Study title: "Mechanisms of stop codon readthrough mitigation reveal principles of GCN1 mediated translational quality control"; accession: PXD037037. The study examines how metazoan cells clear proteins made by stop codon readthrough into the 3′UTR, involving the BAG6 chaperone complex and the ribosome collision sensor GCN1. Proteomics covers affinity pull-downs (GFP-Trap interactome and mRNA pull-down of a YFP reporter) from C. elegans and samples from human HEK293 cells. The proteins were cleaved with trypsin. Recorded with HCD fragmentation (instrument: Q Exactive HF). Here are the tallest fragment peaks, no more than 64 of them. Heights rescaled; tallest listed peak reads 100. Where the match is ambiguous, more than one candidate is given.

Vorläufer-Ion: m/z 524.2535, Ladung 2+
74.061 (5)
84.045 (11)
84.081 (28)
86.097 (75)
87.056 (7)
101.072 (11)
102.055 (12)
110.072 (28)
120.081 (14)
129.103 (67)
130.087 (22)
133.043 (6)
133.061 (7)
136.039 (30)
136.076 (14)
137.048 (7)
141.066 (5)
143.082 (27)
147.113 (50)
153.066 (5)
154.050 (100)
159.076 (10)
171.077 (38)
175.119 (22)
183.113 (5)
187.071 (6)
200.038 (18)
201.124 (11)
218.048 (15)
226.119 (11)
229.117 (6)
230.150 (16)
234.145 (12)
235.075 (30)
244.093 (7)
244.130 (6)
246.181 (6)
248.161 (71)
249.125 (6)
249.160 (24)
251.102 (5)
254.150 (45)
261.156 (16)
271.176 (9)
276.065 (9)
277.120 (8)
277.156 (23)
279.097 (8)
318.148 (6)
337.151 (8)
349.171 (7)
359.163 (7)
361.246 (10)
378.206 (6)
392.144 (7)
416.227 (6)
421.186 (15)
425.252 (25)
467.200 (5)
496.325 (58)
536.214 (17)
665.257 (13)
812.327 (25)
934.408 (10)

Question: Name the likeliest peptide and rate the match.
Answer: IDQENVDSK
Match probability: 0.99

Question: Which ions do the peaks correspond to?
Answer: 84.045 (Imm-E-H2O); 84.081 (Imm-K-NH3); 86.097 (Imm-L/I); 87.056 (Imm-N); 101.072 (Imm-Q); 102.055 (Imm-E); 129.103 (y1-H2O); 130.087 (y1-NH3); 147.113 (y1); 201.124 (a2); 229.117 (b2); 234.145 (y2); 349.171 (y3); 934.408 (y8)
Likely co-fragmented peptide: SM(ox)FEDC(cam)NK (2+), giving 235.075 (b2); 261.156 (y2); 421.186 (y3); 536.214 (y4); 665.257 (y5); 812.327 (y6)